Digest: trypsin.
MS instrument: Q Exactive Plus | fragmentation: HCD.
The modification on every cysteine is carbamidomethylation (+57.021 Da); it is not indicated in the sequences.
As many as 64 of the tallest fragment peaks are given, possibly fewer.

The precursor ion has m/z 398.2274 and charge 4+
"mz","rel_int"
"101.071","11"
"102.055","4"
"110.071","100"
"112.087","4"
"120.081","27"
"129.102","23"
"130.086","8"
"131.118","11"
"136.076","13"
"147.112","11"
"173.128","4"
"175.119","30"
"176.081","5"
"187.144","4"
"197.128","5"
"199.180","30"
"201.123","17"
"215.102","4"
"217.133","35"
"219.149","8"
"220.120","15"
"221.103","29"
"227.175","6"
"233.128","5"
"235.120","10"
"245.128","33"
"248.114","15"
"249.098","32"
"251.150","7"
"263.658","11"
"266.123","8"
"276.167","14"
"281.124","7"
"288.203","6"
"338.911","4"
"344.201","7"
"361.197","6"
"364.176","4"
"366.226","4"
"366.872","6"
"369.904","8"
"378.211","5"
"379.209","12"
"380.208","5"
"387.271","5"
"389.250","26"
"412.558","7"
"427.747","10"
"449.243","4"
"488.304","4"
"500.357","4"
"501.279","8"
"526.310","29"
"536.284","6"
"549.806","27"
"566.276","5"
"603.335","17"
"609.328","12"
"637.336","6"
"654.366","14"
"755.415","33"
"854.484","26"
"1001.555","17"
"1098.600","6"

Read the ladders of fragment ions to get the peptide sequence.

The precursor has m/z 398.2274 and charge 4+, which gives a neutral mass of 1588.880 Da.

From a start of water plus a proton (19.018), the y ions read from the C-terminal end:
y1 175.119: +156.101 = R
y2 276.167: +101.048 = T
y3 389.250: +113.083 = L/I
y4 526.310: +137.060 = H
y5 654.366: +128.056 = Q
y6 755.415: +101.049 = T
y7 854.484: +99.069 = V
y8 1001.555: +147.071 = F
y9 1098.600: +97.045 = P
The gap from the last y ion to the whole peptide (MH+) is 491.29, which corresponds to residues not identified by this step

Together the steps give <491.29>PFVTQHLTR, with each open stretch written as its mass. Leu and Ile weigh the same, so both are written L.

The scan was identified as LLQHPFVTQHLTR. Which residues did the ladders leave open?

491.29 Da is LLQH, whose residues add up to 491.286.
Calculated mass 1588.884 Da; observed 1588.880 Da.

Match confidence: 99%
Annotation: Q immonium = 101.071, H immonium = 110.071, R-NH3 immonium = 112.087, F immonium = 120.081, internal-VT-CO = 173.128, y1 = 175.119, a2 = 199.180, internal-VT = 201.123, internal-PF-CO = 217.133, b2 = 227.175, internal-HP = 235.120, internal-PF = 245.128, internal-HL = 251.150, y4^2 = 263.658, internal-QH = 266.123, y2 = 276.167, y9^3 = 366.872, y6^2 = 378.211, internal-LQH = 379.209, y3 = 389.250, y10^3 = 412.558, y7^2 = 427.747, y8^2 = 501.279, y4 = 526.310, y9^2 = 549.806, y10-H2O^2 = 609.328, y5-NH3 = 637.336, y5 = 654.366, y6 = 755.415, y7 = 854.484, y8 = 1001.555, y9 = 1098.600